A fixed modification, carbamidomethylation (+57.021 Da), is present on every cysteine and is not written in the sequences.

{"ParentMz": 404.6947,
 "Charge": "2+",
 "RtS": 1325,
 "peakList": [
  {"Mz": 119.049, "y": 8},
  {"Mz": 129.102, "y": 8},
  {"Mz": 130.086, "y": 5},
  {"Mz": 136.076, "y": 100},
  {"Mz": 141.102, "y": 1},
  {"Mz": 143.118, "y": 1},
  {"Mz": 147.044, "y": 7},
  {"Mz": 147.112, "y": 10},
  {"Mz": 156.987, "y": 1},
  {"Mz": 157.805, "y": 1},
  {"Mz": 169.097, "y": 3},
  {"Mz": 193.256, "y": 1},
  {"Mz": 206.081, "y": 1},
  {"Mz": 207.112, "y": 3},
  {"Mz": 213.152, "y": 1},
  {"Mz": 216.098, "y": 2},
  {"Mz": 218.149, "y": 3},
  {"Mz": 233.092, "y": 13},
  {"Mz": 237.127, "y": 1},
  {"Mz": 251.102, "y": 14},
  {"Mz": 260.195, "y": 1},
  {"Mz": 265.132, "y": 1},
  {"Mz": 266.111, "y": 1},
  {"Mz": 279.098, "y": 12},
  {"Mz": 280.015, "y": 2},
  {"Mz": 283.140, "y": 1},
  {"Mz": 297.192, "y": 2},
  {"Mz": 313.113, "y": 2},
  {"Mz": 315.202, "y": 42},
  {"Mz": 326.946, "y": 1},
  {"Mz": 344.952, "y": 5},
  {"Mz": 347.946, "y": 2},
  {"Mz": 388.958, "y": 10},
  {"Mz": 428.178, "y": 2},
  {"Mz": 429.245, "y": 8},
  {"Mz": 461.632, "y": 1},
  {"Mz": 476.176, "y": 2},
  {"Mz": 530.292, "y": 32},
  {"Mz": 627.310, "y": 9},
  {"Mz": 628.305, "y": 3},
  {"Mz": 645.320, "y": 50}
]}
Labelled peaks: 147.112 = y1, 218.149 = y2, 315.202 = y3, 429.245 = y4, 530.292 = y5, 645.320 = y6, 279.098 = b2, 129.102 = y1-H2O, 130.086 = y1-NH3, 297.192 = y3-H2O, 627.310 = y6-H2O, 476.176 = b4-H2O, 251.102 = a2, 141.102 = internal PA-CO, 169.097 = internal PA, 216.098 = internal TN, 283.140 = internal NPA, 428.178 = internal DTNP, 136.076 = imm(Y)
Likeliest peptide: YDTNPAK 99%
Mods: none | Formula: C35H53N9O13 | Mass error: -1.8 ppm | Explained intensity: 82% | Species: Homo sapiens

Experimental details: Sample: Homo sapiens. Fragmentation type: HCD.